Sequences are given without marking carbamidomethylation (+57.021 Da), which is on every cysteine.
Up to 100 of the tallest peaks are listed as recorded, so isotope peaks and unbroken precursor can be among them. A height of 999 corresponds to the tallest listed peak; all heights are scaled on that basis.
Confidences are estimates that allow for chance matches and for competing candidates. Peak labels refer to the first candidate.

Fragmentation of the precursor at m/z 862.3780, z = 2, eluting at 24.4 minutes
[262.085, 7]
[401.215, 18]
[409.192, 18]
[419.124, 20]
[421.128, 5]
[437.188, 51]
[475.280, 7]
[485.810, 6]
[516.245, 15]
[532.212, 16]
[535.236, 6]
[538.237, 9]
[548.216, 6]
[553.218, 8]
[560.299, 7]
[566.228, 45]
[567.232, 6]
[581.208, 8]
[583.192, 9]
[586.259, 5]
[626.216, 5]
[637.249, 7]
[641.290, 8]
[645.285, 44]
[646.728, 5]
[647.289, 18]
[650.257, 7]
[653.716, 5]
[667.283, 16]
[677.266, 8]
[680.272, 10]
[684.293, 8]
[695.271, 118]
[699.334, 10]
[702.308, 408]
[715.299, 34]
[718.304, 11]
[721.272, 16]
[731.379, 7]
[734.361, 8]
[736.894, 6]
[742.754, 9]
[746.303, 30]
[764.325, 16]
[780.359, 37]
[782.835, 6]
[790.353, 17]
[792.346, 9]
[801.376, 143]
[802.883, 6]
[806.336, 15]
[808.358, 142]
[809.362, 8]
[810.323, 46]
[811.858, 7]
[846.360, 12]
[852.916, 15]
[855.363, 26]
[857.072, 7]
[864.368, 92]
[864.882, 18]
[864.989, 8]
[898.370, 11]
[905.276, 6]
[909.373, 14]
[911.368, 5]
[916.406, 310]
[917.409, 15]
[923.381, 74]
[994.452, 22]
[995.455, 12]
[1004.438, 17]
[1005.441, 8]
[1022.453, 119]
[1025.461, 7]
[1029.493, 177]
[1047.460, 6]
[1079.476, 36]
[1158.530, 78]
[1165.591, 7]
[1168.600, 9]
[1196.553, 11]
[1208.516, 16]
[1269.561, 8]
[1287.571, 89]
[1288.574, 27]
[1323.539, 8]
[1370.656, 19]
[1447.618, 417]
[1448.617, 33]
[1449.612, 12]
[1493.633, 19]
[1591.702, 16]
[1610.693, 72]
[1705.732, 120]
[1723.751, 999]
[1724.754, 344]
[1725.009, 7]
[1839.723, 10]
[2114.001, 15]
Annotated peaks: y3 +EPR (401.215) | y4 +D (516.245) | y5 +E (645.285) | y6 +G (702.308) | y7 +V (801.376) | y8 +D (916.406) | y9 +I (1029.493) | y10 +E (1158.530) | y11 +E (1287.571) | y12 +C (1447.618) | b3 +LYC (437.188) | b4 +E (566.228) | b5 +E (695.271) | b6 +I (808.358) | b7 +D (923.381) | b8 +V (1022.453) | b9 +G (1079.476) | b10 +E (1208.516) | b11 +D (1323.539) | y6-H2O (684.293) | y11-H2O (1269.561) | y12-H2O^2 (715.299) | b4-H2O (548.216) | b5-H2O (677.266) | b6-H2O (790.353) | b8-H2O (1004.438) | a3 (409.192) | a4 (538.237) | a6 (780.359) | a8 (994.452) | precursor (1723.751) | CEE internal (419.124) | CEEI internal (532.212) | b4+i (567.232) | b6+i (809.362) | y8+i (917.409) | a8+i (995.455) | b8-H2O+i (1005.441) | y11+i (1288.574) | y12+i (1448.617) | y12+2i (1449.612) | precursor+i (1724.754)
Peptide: LYCEEIDVGEDEPR - very high
Mods: only the fixed ones
Molecular formula: C72H110N18O29S
Mass error: +0.4 ppm
Share of listed intensity explained: 82%
Backbone bonds with an ion: 10 of 13
From protein: Eukaryotic translation elongation factor 1 epsilon-1 (AM587_10016845, W2LIA0)

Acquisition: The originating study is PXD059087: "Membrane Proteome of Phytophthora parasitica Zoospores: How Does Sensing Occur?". Source species: Phytophthora nicotianae. The digesting enzyme was trypsin. Acquisition was done on timsTOF Pro.